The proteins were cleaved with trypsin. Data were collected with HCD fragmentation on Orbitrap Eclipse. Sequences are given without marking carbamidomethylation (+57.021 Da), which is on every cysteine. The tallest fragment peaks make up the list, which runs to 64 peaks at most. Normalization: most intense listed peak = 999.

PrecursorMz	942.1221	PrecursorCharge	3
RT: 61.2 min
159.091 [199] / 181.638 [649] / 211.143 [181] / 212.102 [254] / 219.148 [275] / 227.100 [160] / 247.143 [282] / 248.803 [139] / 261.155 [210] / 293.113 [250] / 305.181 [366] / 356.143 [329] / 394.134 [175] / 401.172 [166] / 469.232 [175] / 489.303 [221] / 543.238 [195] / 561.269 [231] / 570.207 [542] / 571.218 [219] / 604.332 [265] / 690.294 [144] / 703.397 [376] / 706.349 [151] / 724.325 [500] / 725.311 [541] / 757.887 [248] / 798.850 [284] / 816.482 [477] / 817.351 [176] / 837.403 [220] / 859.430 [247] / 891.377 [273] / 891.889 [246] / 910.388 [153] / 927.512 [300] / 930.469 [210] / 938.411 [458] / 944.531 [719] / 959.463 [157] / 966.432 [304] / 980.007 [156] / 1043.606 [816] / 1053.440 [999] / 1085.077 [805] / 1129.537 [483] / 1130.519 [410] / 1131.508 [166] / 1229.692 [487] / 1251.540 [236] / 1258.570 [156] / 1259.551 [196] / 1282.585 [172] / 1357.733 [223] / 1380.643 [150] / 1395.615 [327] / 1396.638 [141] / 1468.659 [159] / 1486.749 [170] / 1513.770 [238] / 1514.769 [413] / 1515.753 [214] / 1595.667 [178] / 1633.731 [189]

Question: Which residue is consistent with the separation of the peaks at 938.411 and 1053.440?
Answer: gap=115.029; residue=aspartate (D); residue mass=115.027

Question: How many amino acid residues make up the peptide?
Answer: Residue count: 26.

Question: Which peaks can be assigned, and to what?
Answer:
y3: 305.181
y5: 489.303
y6: 604.332
y7: 703.397
y8: 816.482
y9: 944.531
y10: 1043.606
y11: 1229.692
y12: 1357.733
b5: 570.207
b9: 938.411
b10: 1053.440
b12: 1251.540
b15: 1595.667
b16 2+: 891.377
y9-NH3: 927.512
b14-H2O 2+: 725.311
internal NP: 212.102
internal PTSEQ: 543.238
imm W: 159.091

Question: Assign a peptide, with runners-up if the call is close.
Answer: SCAHNPTGLDPTSEQWVQIVDAIASK - 99%